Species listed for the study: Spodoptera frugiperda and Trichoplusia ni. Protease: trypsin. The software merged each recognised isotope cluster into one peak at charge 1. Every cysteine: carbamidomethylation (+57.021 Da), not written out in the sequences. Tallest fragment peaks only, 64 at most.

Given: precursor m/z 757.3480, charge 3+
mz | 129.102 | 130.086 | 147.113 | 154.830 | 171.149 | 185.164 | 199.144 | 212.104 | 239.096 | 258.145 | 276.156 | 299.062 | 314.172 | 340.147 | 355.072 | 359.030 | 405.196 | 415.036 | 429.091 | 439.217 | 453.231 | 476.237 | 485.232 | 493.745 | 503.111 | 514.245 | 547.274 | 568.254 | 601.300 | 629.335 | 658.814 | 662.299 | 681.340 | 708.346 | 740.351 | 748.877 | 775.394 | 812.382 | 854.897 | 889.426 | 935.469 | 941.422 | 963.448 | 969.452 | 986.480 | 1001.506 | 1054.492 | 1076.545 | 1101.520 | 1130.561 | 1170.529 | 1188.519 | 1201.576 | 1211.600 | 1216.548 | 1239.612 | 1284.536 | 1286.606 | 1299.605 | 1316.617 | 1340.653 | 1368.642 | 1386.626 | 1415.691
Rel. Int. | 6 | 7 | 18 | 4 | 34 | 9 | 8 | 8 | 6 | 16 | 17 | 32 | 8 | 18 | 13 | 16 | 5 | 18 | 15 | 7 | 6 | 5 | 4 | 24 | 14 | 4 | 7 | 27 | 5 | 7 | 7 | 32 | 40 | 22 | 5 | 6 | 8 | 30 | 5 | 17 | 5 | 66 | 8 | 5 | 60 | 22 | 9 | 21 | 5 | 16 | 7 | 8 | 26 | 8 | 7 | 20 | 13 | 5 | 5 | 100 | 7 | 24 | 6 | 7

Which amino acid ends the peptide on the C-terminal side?
Residue: lysine (K).

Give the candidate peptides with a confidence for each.
1) MAHLDIMEIDDPNIDAAEEK (99%)

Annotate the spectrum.
129.10 -> y1-H2O+; 130.09 -> y1-NH3+; 147.11 -> y1+; 212.10 -> int(PN); 258.15 -> y2-H2O+; 276.16 -> y2+; 340.15 -> b3+; 405.20 -> y3+; 453.23 -> b4+; 476.24 -> y4+; 485.23 -> y9-NH3++; 493.75 -> y9++; 547.27 -> y5+; 568.25 -> b5+; 662.30 -> y6+; 681.34 -> b6+; 775.39 -> y7+; 812.38 -> b7+; 889.43 -> y8+; 941.42 -> b8+; 969.45 -> y9-NH3+; 986.48 -> y9+; 1054.49 -> b9+; 1101.52 -> y10+; 1216.55 -> y11+

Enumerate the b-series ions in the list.
b3, b4, b5, b6, b7, b8 and b9.